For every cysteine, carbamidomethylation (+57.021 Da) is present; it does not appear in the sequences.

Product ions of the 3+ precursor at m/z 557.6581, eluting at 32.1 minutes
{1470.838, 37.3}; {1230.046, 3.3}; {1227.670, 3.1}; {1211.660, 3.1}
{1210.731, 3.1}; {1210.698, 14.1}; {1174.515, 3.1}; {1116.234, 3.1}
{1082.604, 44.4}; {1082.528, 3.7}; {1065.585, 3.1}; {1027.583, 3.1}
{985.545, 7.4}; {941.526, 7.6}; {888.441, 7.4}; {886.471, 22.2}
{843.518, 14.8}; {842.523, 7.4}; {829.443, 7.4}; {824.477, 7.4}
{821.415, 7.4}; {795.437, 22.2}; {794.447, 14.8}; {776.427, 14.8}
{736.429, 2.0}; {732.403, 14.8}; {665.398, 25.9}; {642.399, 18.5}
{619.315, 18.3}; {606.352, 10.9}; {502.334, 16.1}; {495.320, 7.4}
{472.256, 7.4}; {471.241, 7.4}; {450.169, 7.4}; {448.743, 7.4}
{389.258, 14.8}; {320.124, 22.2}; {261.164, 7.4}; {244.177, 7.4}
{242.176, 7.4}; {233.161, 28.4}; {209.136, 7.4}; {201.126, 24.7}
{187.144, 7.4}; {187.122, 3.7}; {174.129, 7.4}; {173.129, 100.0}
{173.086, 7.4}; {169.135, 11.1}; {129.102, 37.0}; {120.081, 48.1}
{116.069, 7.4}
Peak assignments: {"y_4": 472.26, "y_5 +F": 619.32, "y_6 +L": 732.40, "y_7 +P": 829.44, "y_8 +G": 886.47, "y_9 +V": 985.55, "y_10 +P": 1082.60, "y_11 +K": 1210.70, "y_13 +FI": 1470.84, "b_2 +SI": 201.13, "b_8": 842.52, "y_1-H2O": 129.10, "y_10-NH3": 1065.59, "a_2": 173.13, "internal-IFIK": 502.33, "immonium F": 120.08}
Interpretation: SIFIKPVGPLFNNPK (confident, 99%)
Error: -1.8 ppm; Matched intensity: 54%; Taxon: Cicer arietinum; Measured neutral mass: 1669.952 Da; Order not fixed by the main ion series: S1-I2, F3-I4, N12-K15

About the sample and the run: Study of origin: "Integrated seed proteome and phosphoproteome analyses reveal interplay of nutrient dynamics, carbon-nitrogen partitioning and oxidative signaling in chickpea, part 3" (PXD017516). This one is from Cicer arietinum. Phenol extraction with methanolic ammonium acetate precipitation, TFE-based in-solution trypsin digestion, TiO2 phosphopeptide enrichment; LC-MS/MS on TripleTOF 6600. Proteins were proteolysed with trypsin. MS/MS acquired on TripleTOF 6600.